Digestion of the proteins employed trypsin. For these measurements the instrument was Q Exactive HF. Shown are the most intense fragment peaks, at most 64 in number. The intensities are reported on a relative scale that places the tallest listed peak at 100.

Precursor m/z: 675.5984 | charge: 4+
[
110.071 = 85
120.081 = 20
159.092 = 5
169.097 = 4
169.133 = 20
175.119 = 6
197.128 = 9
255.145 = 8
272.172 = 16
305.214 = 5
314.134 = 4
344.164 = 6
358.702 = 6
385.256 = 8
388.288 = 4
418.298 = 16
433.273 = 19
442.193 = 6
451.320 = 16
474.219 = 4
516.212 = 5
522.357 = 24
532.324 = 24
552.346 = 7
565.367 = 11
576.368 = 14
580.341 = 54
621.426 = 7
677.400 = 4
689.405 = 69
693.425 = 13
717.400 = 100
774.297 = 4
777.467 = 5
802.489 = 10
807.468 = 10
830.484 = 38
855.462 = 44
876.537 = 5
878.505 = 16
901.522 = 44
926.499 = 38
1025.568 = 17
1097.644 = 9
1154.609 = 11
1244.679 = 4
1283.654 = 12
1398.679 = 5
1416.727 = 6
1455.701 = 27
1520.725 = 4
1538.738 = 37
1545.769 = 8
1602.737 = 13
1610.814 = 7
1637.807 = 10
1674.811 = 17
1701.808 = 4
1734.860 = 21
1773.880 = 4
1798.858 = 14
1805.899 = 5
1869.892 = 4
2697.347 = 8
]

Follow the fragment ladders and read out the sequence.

A neutral mass of 2698.364 Da follows from the precursor at m/z 675.5984 with charge 4+.

y series, C-terminal end first, starting from the mass of water plus a proton (19.018):
y1 175.119: +156.101 = R
y2 272.172: +97.053 = P
y3 385.256: +113.084 = L/I
y4 532.324: +147.068 = F
y6 855.462: +323.138 = a gap that could be H + W
y7 926.499: +71.037 = A
y8 1025.568: +99.069 = V
y9 1154.609: +129.041 = E
y10 1283.654: +129.045 = E
y11 1398.679: +115.025 = D
y12 1455.701: +57.022 = G
y13 1602.737: +147.036 = M(+15.99)
y14 1701.808: +99.071 = V
y15 1798.858: +97.050 = P
y16 1869.892: +71.034 = A
Subtract the last y ion from the whole peptide (MH+): 829.48 = a stretch of undetermined residues

b series, N-terminal end first, starting from the mass of a proton (1.007):
b1 433.273: +432.266 = Q with the terminal +304.21
b2 580.341: +147.068 = F
b3 717.400: +137.059 = H
b4 830.484: +113.084 = L/I
b5 901.522: +71.038 = A
b7 1097.644: +196.122 = a gap that could be P + V
b8 1244.679: +147.035 = M(+15.99)
b10 1416.727: +172.048 = a gap that could be D + G
b11 1545.769: +129.042 = E
b12 1674.811: +129.042 = E
b13 1773.880: +99.069 = V

These singly charged ions give only part of the sequence: [TMTpro]-QFHLAPVM[Oxidation]GDEEVA[323.138 Da]FLPR. Mass does not tell L from I, so L stands for either.

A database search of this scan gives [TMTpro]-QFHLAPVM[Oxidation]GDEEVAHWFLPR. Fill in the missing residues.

- HW: calculated 323.138, observed 323.138
Total: 2698.365 Da calculated, 2698.364 Da from the precursor.

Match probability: 0.99
Assignments:
- H immonium, 110.071
- F immonium, 120.081
- W immonium, 159.092
- internal AP, 169.097
- internal PV-CO, 169.133
- y1+, 175.119
- internal PV, 197.128
- y2-NH3+, 255.145
- y2+, 272.172
- whole tag, 305.214
- internal PVM[Oxidation], 344.164
- y3+, 385.256
- b1+, 433.273
- internal PVM[Oxidation]GD, 516.212
- y4+, 532.324
- a2+, 552.346
- b2+, 580.341
- a3+, 689.405
- b3+, 717.400
- a4+, 802.489
- b4+, 830.484
- y6+, 855.462
- b5+, 901.522
- y7+, 926.499
- y8+, 1025.568
- b7+, 1097.644
- y9+, 1154.609
- b8+, 1244.679
- y10+, 1283.654
- y11+, 1398.679
- b10+, 1416.727
- y12+, 1455.701
- y13-CH4SO+, 1538.738
- b11+, 1545.769
- y13+, 1602.737
- b12-CH4SO+, 1610.814
- y14-CH4SO+, 1637.807
- b12+, 1674.811
- y14+, 1701.808
- y15-CH4SO+, 1734.860
- b13+, 1773.880
- y15+, 1798.858
- y16-CH4SO+, 1805.899
- y16+, 1869.892